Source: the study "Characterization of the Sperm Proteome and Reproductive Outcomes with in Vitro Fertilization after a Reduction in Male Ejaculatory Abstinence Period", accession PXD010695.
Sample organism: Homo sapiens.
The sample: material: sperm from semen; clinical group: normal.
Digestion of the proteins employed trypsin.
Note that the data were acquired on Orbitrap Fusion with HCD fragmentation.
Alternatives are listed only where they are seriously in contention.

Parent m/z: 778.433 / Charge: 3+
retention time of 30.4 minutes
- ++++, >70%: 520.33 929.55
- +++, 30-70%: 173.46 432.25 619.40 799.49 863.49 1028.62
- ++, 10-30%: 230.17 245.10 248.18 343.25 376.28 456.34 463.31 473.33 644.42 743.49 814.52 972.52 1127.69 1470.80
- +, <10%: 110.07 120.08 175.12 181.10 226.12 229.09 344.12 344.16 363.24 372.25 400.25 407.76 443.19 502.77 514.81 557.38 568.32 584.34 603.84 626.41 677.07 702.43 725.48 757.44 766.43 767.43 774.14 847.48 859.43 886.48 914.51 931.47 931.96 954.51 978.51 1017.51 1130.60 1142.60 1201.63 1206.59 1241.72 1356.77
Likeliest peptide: (+229.16)-LITSVADVVNNDPM(+15.99)VGSK(+229.16)
Confidence in the match: 0.99
PTMs: a TMT 6/10/11-plex tag on the N-terminus, oxidation on M14 and a TMT 6/10/11-plex tag on K18 | Bonds covered: 17 of 17 | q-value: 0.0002 | Source protein: Glycogen phosphorylase, liver form (PYGL, P06737) | Observed mass: 2332.277 Da | Residues whose order the peaks leave open: none
Fragment matches: 929.55: b7, 520.33: y3, 799.49: y6-CH4SO, 1028.62: b8, 863.49: y6, 619.40: y4, 432.25: y6²⁺, 376.28: y1, 245.10: internal PM(+15.99), 230.17: tag ion, 1127.69: b9, 644.42: b4, 743.49: b5, 1470.80: b12, 814.52: b6, 463.31: y2, 343.25: b1, 456.34: b2, 400.25: y6-CH4SO²⁺, 626.41: b4-H2O, 344.12: internal NND, 725.48: b5-H2O, 557.38: b3, 766.43: y5, 978.51: y7, 344.16: internal PM(+15.99)V, 1241.72: b10, 914.51: y7-CH4SO, 1142.60: y9-CH4SO, 1206.59: y9, 702.43: y5-CH4SO, 229.09: internal NN, 443.19: internal VNND